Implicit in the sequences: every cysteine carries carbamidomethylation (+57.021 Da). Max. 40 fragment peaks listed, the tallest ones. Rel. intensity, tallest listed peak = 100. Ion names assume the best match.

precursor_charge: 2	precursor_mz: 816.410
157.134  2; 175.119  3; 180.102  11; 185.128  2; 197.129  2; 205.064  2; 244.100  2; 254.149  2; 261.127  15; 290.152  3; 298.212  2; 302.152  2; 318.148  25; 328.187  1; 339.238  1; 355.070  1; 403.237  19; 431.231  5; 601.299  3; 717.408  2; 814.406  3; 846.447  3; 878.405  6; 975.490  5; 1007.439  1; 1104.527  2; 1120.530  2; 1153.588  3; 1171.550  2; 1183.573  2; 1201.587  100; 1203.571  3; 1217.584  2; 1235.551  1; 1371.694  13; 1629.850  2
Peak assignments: 175.119: y1, 717.408: y6, 846.447: y7, 975.490: y8, 1104.527: y9, 1201.587: y10, 601.299: y10²⁺, 1371.694: y12, 261.127: b2, 318.148: b3, 431.231: b4, 1183.573: y10-H2O, 197.129: b2-CH4SO, 254.149: b3-CH4SO, 290.152: a3, 403.237: a4, 205.064: internal M[Oxidation]G, 302.152: internal MGL
Leading candidate: IM[Oxidation]GIPEEEQMGLLR
Confidence in the match: 0.99
Alternative assignments: none
Molecular formula: C69H118N18O23S2 | Theoretical neutral mass: 1630.8059 Da | Matched intensity: 82% | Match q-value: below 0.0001 | Protein: Myosin-9 (MYH9, P35579) | Position in protein: 328-341 | Species: Homo sapiens | Observed mass: 1630.805 Da | Order not shown by the fragments: I1-M2, Q9-L13

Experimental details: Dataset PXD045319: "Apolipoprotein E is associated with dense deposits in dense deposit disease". The origin of the sample is Homo sapiens. Proteolysis: trypsin.